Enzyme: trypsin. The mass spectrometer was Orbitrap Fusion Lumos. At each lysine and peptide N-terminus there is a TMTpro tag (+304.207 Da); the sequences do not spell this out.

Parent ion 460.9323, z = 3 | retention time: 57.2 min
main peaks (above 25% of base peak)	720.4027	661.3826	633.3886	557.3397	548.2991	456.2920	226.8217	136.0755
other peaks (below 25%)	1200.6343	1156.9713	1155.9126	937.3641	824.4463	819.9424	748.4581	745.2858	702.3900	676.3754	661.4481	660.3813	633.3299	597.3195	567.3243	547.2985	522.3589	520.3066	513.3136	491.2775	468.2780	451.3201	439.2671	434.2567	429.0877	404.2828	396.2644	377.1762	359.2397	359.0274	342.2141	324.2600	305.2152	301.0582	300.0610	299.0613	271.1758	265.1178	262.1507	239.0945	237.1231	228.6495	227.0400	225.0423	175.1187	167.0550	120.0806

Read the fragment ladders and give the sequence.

The precursor sits at m/z 460.9323 with charge 3+, so the neutral mass is 1379.775 Da.

y ladder from the C-terminus, baseline water + proton = 19.018:
y1 175.1187: +156.1009 = R
y3 359.2397: +184.1210 = maybe A + L/I; order not shown
y4 456.2920: +97.0523 = P
y5 557.3397: +101.0477 = T
y6 720.4027: +163.0630 = Y
From the last y ion up to MH+: 660.38 = a gap (residues unknown)

In the b series, reading runs from the N-terminus and begins at a proton (1.007):
b1 434.2567: +433.2494 = E with the terminal +304.21
b2 491.2775: +57.0208 = G
b3 548.2991: +57.0216 = G
b4 661.3826: +113.0835 = L/I
b5 824.4463: +163.0637 = Y

These singly charged ions give only part of the sequence: EGGLYTP[gap 184.1210]R. L stands for leucine or isoleucine, which have the same mass.

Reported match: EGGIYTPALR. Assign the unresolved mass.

184.1210 = AL (calculated 184.121)
Peptide mass: 1379.773 Da (calculated).

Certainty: 99%
Identified fragments:
m/z 175.1187: y1
m/z 359.2397: y3
m/z 456.2920: y4
m/z 228.6495: y4^2
m/z 557.3397: y5
m/z 720.4027: y6
m/z 434.2567: b1
m/z 491.2775: b2
m/z 548.2991: b3
m/z 661.3826: b4
m/z 824.4463: b5
m/z 271.1758: y2-NH3
m/z 342.2141: y3-NH3
m/z 439.2671: y4-NH3
m/z 702.3900: y6-H2O
m/z 520.3066: a3
m/z 633.3886: a4
m/z 237.1231: int YT-CO
m/z 265.1178: int YT
m/z 136.0755: Y immonium
m/z 305.2152: tag ion